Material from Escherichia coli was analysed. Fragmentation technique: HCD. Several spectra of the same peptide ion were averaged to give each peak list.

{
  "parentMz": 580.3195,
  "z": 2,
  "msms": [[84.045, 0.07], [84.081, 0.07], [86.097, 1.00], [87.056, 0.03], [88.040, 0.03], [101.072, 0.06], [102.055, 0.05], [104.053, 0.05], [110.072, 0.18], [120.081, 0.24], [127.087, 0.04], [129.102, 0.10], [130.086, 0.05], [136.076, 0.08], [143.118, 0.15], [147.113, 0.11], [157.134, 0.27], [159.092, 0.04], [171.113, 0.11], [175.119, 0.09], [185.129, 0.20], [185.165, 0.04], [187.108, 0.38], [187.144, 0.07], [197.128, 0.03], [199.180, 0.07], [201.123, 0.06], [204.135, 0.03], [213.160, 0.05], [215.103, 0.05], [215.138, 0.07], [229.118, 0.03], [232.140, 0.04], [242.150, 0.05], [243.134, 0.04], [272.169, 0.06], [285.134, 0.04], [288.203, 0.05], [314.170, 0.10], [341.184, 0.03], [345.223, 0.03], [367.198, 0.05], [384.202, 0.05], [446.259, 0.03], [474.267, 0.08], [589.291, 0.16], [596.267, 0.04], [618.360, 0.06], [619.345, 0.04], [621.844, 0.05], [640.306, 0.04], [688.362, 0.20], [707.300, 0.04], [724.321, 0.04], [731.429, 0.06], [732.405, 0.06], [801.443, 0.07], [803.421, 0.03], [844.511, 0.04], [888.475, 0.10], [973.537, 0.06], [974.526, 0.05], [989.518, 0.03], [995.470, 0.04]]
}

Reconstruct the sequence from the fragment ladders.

With m/z 580.3195 and charge 2+, the precursor has a neutral mass of 1158.624 Da.

The y ions, taken from the C-terminus, build up from water plus a proton (19.018):
y1 175.119: +156.101 = R
y2 232.140: +57.021 = G
y3 345.223: +113.083 = L/I
y4 474.267: +129.044 = E
y5 589.291: +115.024 = D
y6 688.362: +99.071 = V
y7 801.443: +113.081 = L/I
y8 888.475: +87.032 = S
y9 989.518: +101.043 = T
Whole peptide (MH+) minus the last y ion: 170.11 = a gap, perhaps A + V, or G + L/I

That gives <gap 170.11>TSLVDELGR; these steps do not settle the rest. I and L are not distinguished.

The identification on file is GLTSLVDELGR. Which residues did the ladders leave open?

Gap 170.11 -> GL (170.106)
Calculated mass 1158.624 Da; observed 1158.624 Da.

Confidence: 99%
Peak assignments: 84.045 = imm(E-H2O), 86.097 = imm(L/I), 88.040 = imm(D), 102.055 = imm(E), 143.118 = a2, 171.113 = b2, 175.119 = y1, 232.140 = y2, 341.184 = b4-H2O, 345.223 = y3, 474.267 = y4, 589.291 = y5, 688.362 = y6, 801.443 = y7, 888.475 = y8, 989.518 = y9